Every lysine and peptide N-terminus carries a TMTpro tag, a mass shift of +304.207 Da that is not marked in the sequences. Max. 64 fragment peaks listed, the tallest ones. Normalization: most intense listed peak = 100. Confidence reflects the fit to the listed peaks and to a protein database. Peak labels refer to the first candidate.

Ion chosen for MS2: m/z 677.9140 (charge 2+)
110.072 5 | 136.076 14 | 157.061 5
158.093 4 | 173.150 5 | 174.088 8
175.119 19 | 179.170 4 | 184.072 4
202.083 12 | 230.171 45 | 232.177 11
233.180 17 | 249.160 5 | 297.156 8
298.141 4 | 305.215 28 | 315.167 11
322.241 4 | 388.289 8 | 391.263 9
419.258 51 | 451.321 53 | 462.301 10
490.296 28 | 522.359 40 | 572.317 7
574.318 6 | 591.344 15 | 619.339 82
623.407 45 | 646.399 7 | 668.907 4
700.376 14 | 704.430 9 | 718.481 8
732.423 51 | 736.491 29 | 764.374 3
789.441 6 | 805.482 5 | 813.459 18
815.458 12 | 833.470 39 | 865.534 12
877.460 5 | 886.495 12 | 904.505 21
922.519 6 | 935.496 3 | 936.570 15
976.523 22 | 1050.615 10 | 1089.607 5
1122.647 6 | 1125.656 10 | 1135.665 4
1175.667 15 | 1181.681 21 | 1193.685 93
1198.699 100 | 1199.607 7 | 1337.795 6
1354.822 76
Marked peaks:
305.215 → intact tag
391.263 → a1
419.258 → b1
451.321 → y1
462.301 → a2
490.296 → b2
522.359 → y2
591.344 → a3
619.339 → b3
623.407 → y3
668.907 → p-H2O²⁺
704.430 → a4
718.481 → y4-H2O
732.423 → b4
736.491 → y4
805.482 → a5
815.458 → b5-H2O
833.470 → b5
865.534 → y5
886.495 → b6-H2O
904.505 → b6
936.570 → y6
1354.822 → p
Peptide candidates: {"NAELTAK": "99%"}
Mods: only the fixed ones; Formula: C47[13C]14H105N11[15N]4O18; Calculated mass: 1353.8113 Da; Bond coverage: 6 of 6; Order not shown by the fragments: none

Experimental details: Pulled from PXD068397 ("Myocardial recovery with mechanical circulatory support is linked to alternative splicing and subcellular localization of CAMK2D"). The sample was obtained from Homo sapiens. Proteolytic enzyme: trypsin. What were the spectra measured on? Q Exactive HF-X. The software merged each recognised isotope cluster into one peak at charge 1.